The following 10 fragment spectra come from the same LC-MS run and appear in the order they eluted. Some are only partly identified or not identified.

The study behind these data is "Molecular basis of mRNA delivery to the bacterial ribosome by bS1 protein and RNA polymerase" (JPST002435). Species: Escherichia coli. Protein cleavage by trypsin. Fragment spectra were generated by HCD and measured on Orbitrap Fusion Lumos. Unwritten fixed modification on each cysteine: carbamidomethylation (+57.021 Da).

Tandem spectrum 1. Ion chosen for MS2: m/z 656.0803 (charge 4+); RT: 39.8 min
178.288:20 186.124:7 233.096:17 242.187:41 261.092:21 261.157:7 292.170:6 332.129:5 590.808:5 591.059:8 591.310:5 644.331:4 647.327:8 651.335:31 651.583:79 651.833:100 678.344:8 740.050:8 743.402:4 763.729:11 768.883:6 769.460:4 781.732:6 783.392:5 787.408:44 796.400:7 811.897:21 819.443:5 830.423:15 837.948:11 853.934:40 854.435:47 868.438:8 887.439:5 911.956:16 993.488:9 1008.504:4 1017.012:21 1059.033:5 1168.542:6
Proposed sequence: QKQ[Deamidated]HLYSISDEQLRPYFPENK - 45% / QKQHLYSISDEQLRPYFPENK via the M+1 peak - 15% / Q[Deamidated]KQHLYSISDEQLRPYFPENK - 10% / none of these - 30%
Either deamidation, or the instrument picked a heavier isotope.
Ions assigned under the best match: 261.16: y2; 811.90: y13 2+; 868.44: y14 2+; 911.96: y15 2+; 993.49: y16 2+; 1059.03: b17-H2O 2+; 651.58: p-H2O 4+; 651.83: p-H2O 4+ iso1

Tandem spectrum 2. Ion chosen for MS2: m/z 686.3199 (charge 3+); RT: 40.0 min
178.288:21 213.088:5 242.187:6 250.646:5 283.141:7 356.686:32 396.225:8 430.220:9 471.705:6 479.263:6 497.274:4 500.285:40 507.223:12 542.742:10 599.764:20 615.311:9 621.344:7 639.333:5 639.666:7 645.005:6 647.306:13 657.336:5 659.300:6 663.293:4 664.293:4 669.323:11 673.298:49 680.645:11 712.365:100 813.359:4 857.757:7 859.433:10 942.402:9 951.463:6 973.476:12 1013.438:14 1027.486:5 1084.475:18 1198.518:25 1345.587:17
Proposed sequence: TVTHMQDEAANFPDPVD[Methyl]R - 35% / none of these - 65%
Ions assigned: 500.29: y4; 250.65: y4 2+; 615.31: y5; 712.37: y6; 356.69: y6 2+; 859.43: y7; 430.22: y7 2+; 973.48: y8; 813.36: b7; 942.40: b8; 471.71: b8 2+; 1013.44: b9; 507.22: b9 2+; 1084.48: b10; 542.74: b10 2+; 1198.52: b11; 599.76: b11 2+; 1345.59: b12; 673.30: b12 2+; 1027.49: y9-NH3; 664.29: b12-H2O 2+; 680.65: p-NH3 3+; 213.09: int(PD)

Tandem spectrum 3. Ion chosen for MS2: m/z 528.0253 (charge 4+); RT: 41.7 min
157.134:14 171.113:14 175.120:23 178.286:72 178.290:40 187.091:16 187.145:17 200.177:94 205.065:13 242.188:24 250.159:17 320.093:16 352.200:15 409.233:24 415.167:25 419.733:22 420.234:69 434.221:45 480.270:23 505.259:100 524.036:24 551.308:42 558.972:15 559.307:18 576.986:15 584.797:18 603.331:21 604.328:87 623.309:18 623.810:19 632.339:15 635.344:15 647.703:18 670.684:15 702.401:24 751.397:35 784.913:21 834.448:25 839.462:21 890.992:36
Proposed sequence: GM[Oxidation]DIGTAKPNAEELLAAPHR via the M+2 peak - 90%
Formula: C89H147N27O30S; Source protein: tRNA dimethylallyltransferase (miaA, Q8XDN3)
Ions assigned: 175.12: y1; 409.23: y3; 480.27: y4; 551.31: y5; 558.97: y16 3+; 205.07: b2; 320.09: b3; 415.17: b4-H2O; 559.31: y16 3+ iso1

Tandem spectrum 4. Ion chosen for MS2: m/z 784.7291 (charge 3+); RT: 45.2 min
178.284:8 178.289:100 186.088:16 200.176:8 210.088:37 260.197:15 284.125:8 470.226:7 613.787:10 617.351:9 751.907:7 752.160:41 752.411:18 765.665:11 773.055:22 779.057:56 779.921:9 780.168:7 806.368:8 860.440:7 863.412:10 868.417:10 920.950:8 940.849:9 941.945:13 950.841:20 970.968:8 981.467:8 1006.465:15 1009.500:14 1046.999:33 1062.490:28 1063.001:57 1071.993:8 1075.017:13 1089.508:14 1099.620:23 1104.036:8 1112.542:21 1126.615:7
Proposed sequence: unassigned

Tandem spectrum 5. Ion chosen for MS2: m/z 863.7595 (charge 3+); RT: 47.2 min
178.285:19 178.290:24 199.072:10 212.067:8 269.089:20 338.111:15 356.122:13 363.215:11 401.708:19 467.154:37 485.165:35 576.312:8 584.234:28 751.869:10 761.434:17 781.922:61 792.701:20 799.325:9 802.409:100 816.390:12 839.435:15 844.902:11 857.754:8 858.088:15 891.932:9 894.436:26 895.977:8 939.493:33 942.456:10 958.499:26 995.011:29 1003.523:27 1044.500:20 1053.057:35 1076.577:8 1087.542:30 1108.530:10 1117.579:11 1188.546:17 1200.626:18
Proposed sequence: N[Ammonia-loss]NGSEVQSLDPHKIEGVPESNISR - 35% / NN[Ammonia-loss]GSEVQSLDPHKIEGVPESNISR - 35% / none of these - 30%
These differ only in where the modification sits.
Ions assigned under the best match: 576.31: y5; 802.41: y7; 401.71: y7 2+; 958.50: y9; 1087.54: y10; 1200.63: y11; 781.92: y14 2+; 839.44: y15 2+; 895.98: y16 2+; 939.49: y17 2+; 1003.52: y18 2+; 1053.06: y19 2+; 1117.58: y20 2+; 212.07: b2; 269.09: b3; 356.12: b4; 485.17: b5; 584.23: b6; 799.33: b8; 751.87: b14 2+; 816.39: b15 2+; 844.90: b16 2+; 894.44: b17 2+; 995.01: y18-NH3 2+; 338.11: b4-H2O; 467.15: b5-H2O; 857.75: p-H2O 3+; 858.09: p-NH3 3+; 363.22: int(PHK)

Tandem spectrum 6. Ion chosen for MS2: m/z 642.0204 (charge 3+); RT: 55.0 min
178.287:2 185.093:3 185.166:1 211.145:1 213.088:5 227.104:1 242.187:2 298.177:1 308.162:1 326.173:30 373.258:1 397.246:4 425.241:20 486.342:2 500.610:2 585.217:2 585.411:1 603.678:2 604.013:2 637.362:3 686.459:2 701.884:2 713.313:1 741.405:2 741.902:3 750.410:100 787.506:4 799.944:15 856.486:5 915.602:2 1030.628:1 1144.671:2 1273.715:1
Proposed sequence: DPLVPEENDKTTVIALR[Methyl] - 85% / none of these - 15%
Formula: C84H142N22O29; Source protein: DNA-directed RNA polymerase subunit omega (rpoZ, P0A802)
Ions assigned: 373.26: y3; 486.34: y4; 585.41: y5; 686.46: y6; 787.51: y7; 915.60: y8; 1030.63: y9; 1144.67: y10; 1273.72: y11; 637.36: y11 2+; 701.88: y12 2+; 750.41: y13 2+; 799.94: y14 2+; 856.49: y15 2+; 603.68: y16 3+; 213.09: b2; 326.17: b3; 425.24: b4; 741.41: y13-H2O 2+; 741.90: y13-NH3 2+; 308.16: b3-H2O; 185.09: a2; 298.18: a3; 397.25: a4; 211.15: int(PL); 227.10: int(PE); 585.22: int(PEEND); 713.31: int(PEENDK); 604.01: y16 3+ iso1

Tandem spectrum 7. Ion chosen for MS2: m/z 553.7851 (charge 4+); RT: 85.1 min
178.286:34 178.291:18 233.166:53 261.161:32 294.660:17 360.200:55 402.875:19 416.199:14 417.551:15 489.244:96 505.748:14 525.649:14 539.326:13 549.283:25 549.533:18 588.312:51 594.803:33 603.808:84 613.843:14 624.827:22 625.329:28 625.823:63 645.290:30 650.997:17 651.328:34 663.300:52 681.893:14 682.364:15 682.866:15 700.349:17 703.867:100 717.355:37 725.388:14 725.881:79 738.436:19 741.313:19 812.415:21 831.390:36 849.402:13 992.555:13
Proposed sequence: IFTEDGVSIPVTVIEVEANR + an aluminium ion in place of three protons (+23.958 Da) (site open) - 40% / none of these - 60%
Ions assigned: 360.20: y3; 489.24: y4; 588.31: y5; 294.66: y5 2+; 741.31: y6; 625.82: y11 2+; 682.36: y12 2+; 725.88: y13 2+; 261.16: b2; 663.30: b6; 849.40: b8; 645.29: b6-H2O; 831.39: b8-H2O; 233.17: a2; 549.28: p-H2O 4+; 549.53: p-NH3 4+; 682.87: y12 2+ iso1

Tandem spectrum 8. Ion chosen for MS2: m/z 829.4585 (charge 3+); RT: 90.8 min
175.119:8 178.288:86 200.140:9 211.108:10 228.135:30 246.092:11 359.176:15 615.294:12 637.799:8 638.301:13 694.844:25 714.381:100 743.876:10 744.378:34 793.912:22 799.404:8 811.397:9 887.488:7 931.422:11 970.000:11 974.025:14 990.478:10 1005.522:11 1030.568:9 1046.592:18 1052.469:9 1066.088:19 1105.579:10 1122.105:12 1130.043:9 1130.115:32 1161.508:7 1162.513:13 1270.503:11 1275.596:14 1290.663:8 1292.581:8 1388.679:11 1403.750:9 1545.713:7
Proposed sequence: VQQAIDTITLLQMEIEELKE[Methyl]K - 10% / VQQAIDTITLLQME[Methyl]IEELKEK - 10% / VQQAIDTITLLQMEIE[Methyl]ELKEK - 10% / VQQAIDTITLLQMEIEE[Methyl]LKEK - 10% / none of these - 60%
These differ only in where the modification sits.
Ions assigned under the best match: 1290.66: y10; 1403.75: y11; 974.03: y16 2+; 1030.57: y17 2+; 1066.09: y18 2+; 1130.12: y19 2+; 228.14: b2; 211.11: b2-NH3; 200.14: a2

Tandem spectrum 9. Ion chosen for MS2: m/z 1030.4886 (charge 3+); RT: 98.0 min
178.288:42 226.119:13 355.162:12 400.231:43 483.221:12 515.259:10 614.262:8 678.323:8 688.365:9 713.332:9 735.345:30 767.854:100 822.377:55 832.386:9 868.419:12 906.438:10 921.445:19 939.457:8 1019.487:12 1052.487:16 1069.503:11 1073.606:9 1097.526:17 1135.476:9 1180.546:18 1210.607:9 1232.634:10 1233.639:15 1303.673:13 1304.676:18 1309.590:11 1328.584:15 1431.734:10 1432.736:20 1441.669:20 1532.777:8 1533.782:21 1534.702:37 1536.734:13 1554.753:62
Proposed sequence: WGSLYDALYGSDIIPQEGAMVSGYDPQR via the M+1 peak - 99%
Formula: C138H202N34O45S; Source protein: Malate synthase G (glcB, P37330)
Ions assigned: 400.23: y3; 515.26: y4; 678.32: y5; 735.35: y6; 822.38: y7; 921.45: y8; 1052.49: y9; 1180.55: y11; 1309.59: y12; 1534.70: y14; 767.85: y14 2+; 906.44: b8; 1069.50: b9; 1328.58: b12; 1441.67: b13; 1554.75: b14; 1536.73: b14-H2O; 226.12: int(PQ); 355.16: int(PQE); 483.22: int(PQEGA); 614.26: int(PQEGAM)

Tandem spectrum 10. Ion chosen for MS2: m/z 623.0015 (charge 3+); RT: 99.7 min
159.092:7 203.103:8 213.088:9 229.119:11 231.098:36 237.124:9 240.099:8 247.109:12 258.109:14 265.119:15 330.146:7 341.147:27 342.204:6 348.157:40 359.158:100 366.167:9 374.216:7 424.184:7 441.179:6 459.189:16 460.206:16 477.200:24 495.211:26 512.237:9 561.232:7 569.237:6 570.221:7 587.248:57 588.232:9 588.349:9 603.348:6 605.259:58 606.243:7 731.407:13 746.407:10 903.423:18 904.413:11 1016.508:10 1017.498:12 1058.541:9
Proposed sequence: none found